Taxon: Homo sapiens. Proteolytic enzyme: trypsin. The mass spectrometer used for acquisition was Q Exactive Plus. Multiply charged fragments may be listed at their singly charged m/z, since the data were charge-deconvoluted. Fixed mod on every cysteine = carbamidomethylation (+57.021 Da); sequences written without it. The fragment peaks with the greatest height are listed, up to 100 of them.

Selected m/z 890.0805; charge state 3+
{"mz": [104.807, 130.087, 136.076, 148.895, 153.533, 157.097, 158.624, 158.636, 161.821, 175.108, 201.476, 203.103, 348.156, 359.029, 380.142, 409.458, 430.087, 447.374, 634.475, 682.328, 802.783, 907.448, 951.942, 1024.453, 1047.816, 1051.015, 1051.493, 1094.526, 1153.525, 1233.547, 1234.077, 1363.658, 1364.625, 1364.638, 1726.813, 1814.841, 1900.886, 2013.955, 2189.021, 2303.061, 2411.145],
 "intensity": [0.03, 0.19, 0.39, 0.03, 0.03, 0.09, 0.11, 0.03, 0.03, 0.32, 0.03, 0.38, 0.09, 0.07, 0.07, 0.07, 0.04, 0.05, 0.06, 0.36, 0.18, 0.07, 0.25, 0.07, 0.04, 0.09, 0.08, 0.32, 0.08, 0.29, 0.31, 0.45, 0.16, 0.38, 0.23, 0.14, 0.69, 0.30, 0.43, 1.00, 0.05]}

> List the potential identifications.
TTYDSSLSSYTVPLEKDNSEEFR (confidence 99%)

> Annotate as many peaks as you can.
y(8) at 1024.453 | y(9) at 1153.525 | y(11) at 1363.658 | y(11)++ at 682.328 | y(14) at 1726.813 | y(15)++ at 907.448 | y(16) at 1900.886 | y(17) at 2013.955 | y(18)++ at 1051.015 | y(19)++ at 1094.526 | y(20) at 2303.061 | y(21)++ at 1233.547 | b(2) at 203.103 | b(3)-H2O at 348.156 | a(2) at 175.108 | Imm-Y at 136.076

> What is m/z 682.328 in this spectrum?
Ion: y(11)++. m/z: 682.328. Corresponds to the last 11 residues (PLEKDNSEEFR), charge 2+.